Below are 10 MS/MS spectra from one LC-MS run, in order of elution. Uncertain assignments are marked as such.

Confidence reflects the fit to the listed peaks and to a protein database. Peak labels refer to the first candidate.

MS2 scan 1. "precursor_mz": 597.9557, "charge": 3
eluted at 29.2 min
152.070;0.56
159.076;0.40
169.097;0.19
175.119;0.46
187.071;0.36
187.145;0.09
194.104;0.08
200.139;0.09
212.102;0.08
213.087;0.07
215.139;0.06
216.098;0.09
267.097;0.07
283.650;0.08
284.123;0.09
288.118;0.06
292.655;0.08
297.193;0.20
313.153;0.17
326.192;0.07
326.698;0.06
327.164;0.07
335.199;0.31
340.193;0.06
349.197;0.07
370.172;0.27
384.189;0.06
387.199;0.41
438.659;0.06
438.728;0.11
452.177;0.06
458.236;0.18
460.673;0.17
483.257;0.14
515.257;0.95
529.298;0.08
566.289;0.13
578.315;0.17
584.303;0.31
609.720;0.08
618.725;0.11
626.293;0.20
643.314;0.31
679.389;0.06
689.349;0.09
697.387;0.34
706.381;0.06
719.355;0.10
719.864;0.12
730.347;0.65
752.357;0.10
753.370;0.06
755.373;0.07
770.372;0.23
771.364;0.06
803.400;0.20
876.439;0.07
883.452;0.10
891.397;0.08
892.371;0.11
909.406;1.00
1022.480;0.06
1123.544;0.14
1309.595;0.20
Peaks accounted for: none made
Top candidate: unidentified

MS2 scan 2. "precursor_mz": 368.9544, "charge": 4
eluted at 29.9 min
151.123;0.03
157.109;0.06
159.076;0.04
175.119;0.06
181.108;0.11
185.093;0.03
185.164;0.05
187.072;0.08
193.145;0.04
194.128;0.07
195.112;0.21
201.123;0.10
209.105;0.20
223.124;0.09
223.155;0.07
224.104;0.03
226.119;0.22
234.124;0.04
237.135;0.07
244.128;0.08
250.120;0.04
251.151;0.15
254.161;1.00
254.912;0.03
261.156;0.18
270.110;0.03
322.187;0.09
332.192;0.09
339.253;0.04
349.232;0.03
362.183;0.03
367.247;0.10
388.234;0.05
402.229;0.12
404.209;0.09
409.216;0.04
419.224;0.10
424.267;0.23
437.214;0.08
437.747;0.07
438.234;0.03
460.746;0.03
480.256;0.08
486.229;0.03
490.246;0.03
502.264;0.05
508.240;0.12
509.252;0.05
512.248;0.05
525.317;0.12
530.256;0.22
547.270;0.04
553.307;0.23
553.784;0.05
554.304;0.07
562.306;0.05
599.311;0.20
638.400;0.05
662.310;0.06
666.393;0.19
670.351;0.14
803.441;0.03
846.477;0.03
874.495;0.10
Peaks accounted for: 159.08: SA internal | 175.12: b3-H2O^2 | 181.11: HA-CO internal | 187.07: GE internal | 209.11: HA internal | 223.16: LH-CO internal | 237.14: b2-NH3 | 244.13: y2-NH3 | 251.15: LH internal | 254.16: b2 | 261.16: y2 | 322.19: LHA internal | 332.19: y3 | 339.25: a3 | 349.23: b3-H2O | 367.25: b3 | 402.23: b7^2 | 404.21: y8^2 | 419.22: y4 | 424.27: b4 | 437.21: GELH internal | 437.75: b8^2 | 460.75: y9^2 | 502.26: y5 | 525.32: a5 | 553.31: b5 | 553.78: y11^2 | 562.31: b11-H2O^2 | 599.31: y6 | 638.40: a6 | 666.39: b6 | 670.35: y7 | 803.44: b7 | 874.50: b8
Top candidate: RPLGELHAPT[Dehydrated]SANK
Match confidence: 0.85
Modifications: dehydration on T10

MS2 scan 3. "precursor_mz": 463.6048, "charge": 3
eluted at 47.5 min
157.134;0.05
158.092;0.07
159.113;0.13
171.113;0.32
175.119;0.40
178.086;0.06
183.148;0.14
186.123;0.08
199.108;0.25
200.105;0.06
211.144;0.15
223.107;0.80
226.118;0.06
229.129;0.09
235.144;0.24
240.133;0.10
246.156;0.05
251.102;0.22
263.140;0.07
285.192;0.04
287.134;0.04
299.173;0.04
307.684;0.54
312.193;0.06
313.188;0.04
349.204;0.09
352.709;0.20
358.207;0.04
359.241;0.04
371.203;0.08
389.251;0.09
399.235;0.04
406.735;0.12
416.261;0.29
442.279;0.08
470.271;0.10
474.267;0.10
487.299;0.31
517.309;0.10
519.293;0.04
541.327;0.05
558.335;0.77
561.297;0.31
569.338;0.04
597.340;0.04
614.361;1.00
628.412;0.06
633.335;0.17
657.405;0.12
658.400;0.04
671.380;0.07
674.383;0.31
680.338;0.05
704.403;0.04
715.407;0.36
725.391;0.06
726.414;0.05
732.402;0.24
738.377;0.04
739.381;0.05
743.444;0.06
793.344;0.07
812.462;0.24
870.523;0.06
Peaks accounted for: 158.09: y1-NH3 | 175.12: y1 | 229.13: y2-NH3 | 235.14: a2 | 246.16: y2 | 263.14: b2 | 299.17: VAAG internal | 313.19: NVV internal | 359.24: y3 | 371.20: AK[Carbamidomethyl]N internal | 399.24: y4-NH3 | 416.26: y4 | 470.27: y5-NH3 | 487.30: y5 | 519.29: b4 | 558.34: y6 | 633.34: b5 | 657.41: y7 | 732.40: b6 | 870.52: y9
Top candidate: YVAK[Carbamidomethyl]NVVAAGLAR
Match confidence: 0.60
Also possible: [Carbamidomethyl]-YVAKNVVAAGLAR [0.10]

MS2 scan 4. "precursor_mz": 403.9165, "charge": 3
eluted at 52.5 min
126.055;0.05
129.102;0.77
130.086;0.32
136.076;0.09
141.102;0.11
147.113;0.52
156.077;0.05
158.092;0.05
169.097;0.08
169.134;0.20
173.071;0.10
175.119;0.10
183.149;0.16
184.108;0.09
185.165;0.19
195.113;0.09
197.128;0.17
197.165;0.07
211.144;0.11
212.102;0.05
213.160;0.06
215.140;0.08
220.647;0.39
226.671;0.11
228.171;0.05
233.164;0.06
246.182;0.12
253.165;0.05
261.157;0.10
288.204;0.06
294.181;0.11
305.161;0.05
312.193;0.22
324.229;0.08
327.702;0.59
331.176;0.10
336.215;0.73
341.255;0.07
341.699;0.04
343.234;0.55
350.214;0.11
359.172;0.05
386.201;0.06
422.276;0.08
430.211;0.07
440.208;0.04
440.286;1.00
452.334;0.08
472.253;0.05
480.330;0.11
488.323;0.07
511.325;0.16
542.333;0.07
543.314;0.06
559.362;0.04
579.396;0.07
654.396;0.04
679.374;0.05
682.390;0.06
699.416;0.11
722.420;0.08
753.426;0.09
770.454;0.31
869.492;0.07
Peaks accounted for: 129.10: y1-H2O | 130.09: y1-NH3 | 141.10: AP-CO internal | 147.11: y1 | 169.10: AP internal | 169.13: PV-CO internal | 185.17: VI-CO internal | 195.11: PP internal | 197.13: PV internal | 211.14: b2-NH3 | 212.10: AS[Dehydrated]A internal | 213.16: VI internal | 220.65: y4^2 | 228.17: b2 | 246.18: y2 | 294.18: PPV internal | 324.23: b3-NH3 | 341.26: b3 | 341.70: b7-NH3^2 | 343.23: y3 | 350.21: b7^2 | 359.17: FAS[Dehydrated]A internal | 422.28: y4-H2O | 440.29: y4 | 488.32: b4 | 511.33: y5 | 542.33: b5-NH3 | 559.36: b5 | 682.39: b7-NH3 | 699.42: b7 | 722.42: y8 | 753.43: b8-NH3 | 770.45: b8 | 869.49: y9
Top candidate: KVIFAS[Dehydrated]AAPPVK
Match confidence: 0.90
Modifications: dehydration on S6

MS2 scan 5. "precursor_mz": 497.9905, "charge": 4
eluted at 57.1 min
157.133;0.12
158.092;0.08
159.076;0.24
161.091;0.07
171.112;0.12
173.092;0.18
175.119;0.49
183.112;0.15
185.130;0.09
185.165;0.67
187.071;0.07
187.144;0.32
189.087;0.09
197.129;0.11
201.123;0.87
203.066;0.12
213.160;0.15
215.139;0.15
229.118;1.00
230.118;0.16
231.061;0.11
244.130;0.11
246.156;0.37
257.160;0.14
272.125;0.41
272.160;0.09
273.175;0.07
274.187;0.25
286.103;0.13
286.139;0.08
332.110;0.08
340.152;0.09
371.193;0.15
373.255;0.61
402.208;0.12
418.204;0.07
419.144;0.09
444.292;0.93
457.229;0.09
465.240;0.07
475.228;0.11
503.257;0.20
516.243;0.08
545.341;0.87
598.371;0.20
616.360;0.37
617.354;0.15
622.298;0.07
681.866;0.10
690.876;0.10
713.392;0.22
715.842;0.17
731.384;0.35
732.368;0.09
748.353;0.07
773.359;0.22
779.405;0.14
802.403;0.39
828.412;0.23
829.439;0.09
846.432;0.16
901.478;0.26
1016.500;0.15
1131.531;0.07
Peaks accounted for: 158.09: y1-NH3 | 159.08: b2 | 175.12: y1 | 230.12: b3 | 246.16: y2 | 418.20: y4 | 475.23: y5 | 622.30: y6 | 715.84: y13^2 | 773.36: y14^2
Top candidate: TGATLN[Deamidated]AHDRDTLFGGDAR
Match confidence: 0.90
Modifications: deamidation on N6

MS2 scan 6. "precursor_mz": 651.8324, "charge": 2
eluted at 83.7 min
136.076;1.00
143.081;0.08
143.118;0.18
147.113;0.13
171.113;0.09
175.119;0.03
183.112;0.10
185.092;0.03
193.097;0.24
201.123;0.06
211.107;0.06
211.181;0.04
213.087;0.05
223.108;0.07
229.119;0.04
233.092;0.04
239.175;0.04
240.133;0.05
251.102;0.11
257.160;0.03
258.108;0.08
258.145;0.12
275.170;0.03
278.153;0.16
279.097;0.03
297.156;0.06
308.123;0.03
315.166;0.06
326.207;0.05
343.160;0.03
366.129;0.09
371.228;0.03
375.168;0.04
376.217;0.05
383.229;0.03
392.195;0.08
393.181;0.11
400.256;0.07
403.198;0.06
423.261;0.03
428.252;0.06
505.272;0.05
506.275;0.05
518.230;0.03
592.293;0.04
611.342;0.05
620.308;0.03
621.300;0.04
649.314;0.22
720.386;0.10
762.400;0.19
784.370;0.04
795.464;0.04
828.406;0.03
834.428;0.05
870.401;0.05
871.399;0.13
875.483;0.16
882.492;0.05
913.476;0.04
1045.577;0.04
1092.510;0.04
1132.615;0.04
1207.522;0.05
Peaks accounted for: 136.08: Imm-Y | 143.08: b2 | 147.11: y1 | 258.11: b3 | 366.13: DYS internal | 423.26: y3 | 611.34: y5 | 795.46: y7 | 882.49: y8
Top candidate: AADYSAISTYLK
Match confidence: 0.85
Modifications: none

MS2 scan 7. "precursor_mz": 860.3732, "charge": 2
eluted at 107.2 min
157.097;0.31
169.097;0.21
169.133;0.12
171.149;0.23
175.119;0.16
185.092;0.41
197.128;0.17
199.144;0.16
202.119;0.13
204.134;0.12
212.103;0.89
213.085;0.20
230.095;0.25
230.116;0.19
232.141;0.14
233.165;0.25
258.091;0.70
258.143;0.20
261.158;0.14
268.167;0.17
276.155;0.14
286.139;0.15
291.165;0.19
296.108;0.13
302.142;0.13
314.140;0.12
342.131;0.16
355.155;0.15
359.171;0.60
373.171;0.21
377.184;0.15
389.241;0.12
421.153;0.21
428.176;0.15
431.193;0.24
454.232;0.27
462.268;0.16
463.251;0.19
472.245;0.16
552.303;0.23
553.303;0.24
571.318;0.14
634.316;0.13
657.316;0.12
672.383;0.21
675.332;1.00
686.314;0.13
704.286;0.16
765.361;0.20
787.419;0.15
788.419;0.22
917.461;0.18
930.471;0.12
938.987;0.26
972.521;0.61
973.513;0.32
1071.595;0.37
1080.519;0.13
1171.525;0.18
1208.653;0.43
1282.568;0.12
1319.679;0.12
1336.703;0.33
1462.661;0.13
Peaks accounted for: 230.10: a2 | 258.09: b2 | 258.14: y2-H2O | 276.16: y2 | 389.24: y3 | 421.15: b3 | 552.30: y4 | 1171.53: y10 | 1282.57: y11-NH3 | 1462.66: y12
Top candidate: PC[Carbamidomethyl]YQGSC[Carbamidomethyl]SEVYLEK
Match confidence: 0.80

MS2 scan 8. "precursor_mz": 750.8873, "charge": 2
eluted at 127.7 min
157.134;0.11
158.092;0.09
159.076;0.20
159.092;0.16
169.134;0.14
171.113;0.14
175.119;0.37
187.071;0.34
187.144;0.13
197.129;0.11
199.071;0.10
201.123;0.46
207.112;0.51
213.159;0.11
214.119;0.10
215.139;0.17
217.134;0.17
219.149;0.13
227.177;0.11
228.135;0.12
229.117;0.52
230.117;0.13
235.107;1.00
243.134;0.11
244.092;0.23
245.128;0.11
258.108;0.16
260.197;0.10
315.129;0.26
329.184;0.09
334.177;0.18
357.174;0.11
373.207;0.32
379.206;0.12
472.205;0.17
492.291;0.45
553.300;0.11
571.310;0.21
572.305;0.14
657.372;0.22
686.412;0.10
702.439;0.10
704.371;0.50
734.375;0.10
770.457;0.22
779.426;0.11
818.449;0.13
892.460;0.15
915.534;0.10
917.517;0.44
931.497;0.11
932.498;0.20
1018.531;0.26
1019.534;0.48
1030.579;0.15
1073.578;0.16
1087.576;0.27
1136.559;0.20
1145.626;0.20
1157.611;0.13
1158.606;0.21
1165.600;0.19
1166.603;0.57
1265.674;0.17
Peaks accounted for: 158.09: y1-NH3 | 175.12: y1 | 207.11: a2 | 235.11: b2 | 334.18: b3 | 379.21: y3 | 492.29: y4 | 704.37: y6 | 892.46: b8 | 931.50: y8 | 932.50: y8 iso1 | 1018.53: y9 | 1019.53: y9 iso1 | 1165.60: y10 | 1166.60: y10 iso1
Top candidate: YAVFSNLPDLGFR picked at isotope +2
Match confidence: 0.90
Modifications: none

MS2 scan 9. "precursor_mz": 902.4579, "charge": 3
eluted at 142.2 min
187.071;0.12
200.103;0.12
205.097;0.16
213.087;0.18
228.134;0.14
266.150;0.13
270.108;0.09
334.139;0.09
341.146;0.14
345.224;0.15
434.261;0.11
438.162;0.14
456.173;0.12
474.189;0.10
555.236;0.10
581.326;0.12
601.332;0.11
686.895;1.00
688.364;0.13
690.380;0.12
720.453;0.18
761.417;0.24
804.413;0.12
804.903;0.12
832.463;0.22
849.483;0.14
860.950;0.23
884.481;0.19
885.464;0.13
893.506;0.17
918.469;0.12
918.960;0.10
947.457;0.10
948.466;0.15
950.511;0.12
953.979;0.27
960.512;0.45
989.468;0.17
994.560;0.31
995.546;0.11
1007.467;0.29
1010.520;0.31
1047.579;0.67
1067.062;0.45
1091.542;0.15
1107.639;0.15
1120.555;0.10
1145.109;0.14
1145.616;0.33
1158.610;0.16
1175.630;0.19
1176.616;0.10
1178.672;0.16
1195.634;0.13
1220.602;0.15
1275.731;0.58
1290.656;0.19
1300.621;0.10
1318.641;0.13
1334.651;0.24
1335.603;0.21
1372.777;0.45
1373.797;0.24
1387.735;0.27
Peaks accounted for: 187.07: b2 | 341.15: PDQ internal | 345.22: y3 | 456.17: b5-H2O | 474.19: b5 | 555.24: b6-H2O | 720.45: y6 | 832.46: y7-NH3 | 849.48: y7 | 918.47: y16^2 | 953.98: y17^2 | 989.47: b10-H2O | 1007.47: b10 | 1010.52: y18^2 | 1047.58: y9 | 1067.06: y19^2 | 1120.56: b11 | 1145.11: y21^2 | 1145.62: y21^2 iso1 | 1158.61: y10-NH3 | 1175.63: y10 | 1195.63: y22^2 | 1290.66: y11 | 1300.62: b13-H2O | 1318.64: b13 | 1387.74: y12
Top candidate: EGETGVLIADLPTPDQPTEYVIGLR with a sodium ion in place of a proton (+21.982 Da) (unlocalised)
Match confidence: 0.90

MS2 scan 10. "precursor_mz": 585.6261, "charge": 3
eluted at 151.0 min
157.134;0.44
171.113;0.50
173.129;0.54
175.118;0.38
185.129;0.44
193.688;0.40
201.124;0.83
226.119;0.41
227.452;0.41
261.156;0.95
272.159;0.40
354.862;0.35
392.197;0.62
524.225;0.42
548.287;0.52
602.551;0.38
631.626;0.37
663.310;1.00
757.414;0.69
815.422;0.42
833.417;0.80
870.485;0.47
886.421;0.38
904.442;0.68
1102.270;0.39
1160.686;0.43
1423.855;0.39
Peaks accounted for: 171.11: b2 | 261.16: y2 | 272.16: SAL internal | 392.20: y3 | 548.29: y5 | 663.31: y6 | 833.42: y8
Top candidate: LGFSALMMAGLDGVMNK
Match confidence: 0.90
Modifications: none

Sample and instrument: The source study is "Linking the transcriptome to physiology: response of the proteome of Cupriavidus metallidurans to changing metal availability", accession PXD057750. Organism(s): Cupriavidus metallidurans CH34. Sample conditions: medium: Tris-buffered mineral salt medium with sodium gluconate. Protease for the digest: trypsin. Instrument and fragmentation method: Orbitrap Exploris 480, HCD.